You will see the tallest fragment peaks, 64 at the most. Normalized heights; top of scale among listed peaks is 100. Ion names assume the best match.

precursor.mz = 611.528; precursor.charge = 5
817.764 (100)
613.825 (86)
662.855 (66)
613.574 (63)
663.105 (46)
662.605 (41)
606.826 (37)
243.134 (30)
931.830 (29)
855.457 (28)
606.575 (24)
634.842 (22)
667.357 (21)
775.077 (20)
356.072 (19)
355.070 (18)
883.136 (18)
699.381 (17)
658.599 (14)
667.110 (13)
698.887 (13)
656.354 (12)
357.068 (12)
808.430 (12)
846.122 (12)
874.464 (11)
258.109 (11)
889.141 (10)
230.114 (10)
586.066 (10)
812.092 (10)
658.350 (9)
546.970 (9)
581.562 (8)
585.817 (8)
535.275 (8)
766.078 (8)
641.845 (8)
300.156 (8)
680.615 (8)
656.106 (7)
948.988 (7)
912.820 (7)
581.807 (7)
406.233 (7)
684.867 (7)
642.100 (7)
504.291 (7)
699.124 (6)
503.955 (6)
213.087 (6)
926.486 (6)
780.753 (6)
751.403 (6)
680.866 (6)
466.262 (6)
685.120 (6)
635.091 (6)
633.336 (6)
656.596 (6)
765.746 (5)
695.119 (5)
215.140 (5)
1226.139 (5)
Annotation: 406.233 b7²⁺, 535.275 b9²⁺ +EE, 634.842 b11²⁺ +AK, 698.887 b12²⁺ +K, 466.262 b12³⁺, 503.955 b13³⁺ +L, 546.970 b14³⁺ +E, 948.988 b16²⁺ +EE, 751.403 b19³⁺ +ARQ, 775.077 b20³⁺ +A, 1226.139 b21²⁺ +Q, 817.764 b21³⁺, 855.457 b22³⁺ +I, 889.141 b23³⁺ +T, 912.820 b24³⁺ +A, 931.830 b25³⁺ +G, 243.134 y2-H2O, 300.156 y3-H2O, 230.114 TAG internal, 258.109 AGE internal, 504.291 b13³⁺+i
Candidate: AGQRRLEEEAKKLEEEARQAQITAGEL (confidence 0.99)
Modified residues: none; Molecular formula: C127H217N41O46; Theoretical neutral mass: 3052.5901 Da; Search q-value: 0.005; Source protein: OmpA-like domain-containing protein (NITMOv2_2507, A0A0K2GD97); Location: 94-120; Residues the ladder does not order: A1-E7, A10-K11, A17-Q19, E26-L27

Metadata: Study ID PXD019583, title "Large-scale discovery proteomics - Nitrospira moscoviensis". The sample originates from Nitrospira moscoviensis. Experimental condition: strain: M-1; genome: NZ_CP011801.1; material: cells; medium: NOB mineral salts medium with nitrite; setting: membrane bioreactor, steady state; extract: membrane protein fraction (DDM solubilised). Digest: chymotrypsin. Source instrument: Q Exactive.